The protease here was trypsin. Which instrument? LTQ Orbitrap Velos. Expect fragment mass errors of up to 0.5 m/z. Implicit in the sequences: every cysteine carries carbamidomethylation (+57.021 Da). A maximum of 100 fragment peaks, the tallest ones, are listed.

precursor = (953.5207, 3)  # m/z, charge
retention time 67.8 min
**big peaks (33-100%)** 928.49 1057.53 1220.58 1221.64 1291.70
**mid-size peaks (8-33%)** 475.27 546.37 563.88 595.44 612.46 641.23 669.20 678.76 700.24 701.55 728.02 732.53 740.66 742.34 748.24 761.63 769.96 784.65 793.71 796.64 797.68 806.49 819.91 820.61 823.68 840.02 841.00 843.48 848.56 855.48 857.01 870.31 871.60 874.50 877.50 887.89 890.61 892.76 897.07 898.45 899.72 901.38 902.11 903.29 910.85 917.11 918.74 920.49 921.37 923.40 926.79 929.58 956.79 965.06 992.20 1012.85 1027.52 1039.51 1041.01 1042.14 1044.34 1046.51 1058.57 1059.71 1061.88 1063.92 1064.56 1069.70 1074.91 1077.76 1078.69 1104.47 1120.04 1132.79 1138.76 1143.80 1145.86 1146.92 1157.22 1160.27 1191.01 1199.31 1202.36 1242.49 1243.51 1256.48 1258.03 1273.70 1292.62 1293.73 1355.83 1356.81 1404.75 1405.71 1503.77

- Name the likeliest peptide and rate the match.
  VIADNVKDWSKVVLAYEPVWAIGTGK, 99%

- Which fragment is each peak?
  475.27 [y5+], 546.37 [y6+], 728.02 [b13++], 732.53 [y7+], 784.65 [b14++], 819.91 [b15++], 855.48 [b8+], 928.49 [y9+], 929.58 [y9+ isotope], 1039.51 [y10-H2O+], 1057.53 [y10+], 1058.57 [y10+ isotope], 1157.22 [b20++], 1220.58 [y11+], 1221.64 [y11+ isotope], 1291.70 [y12+], 1292.62 [y12+ isotope], 1404.75 [y13+], 1405.71 [y13+ isotope], 1503.77 [y14+]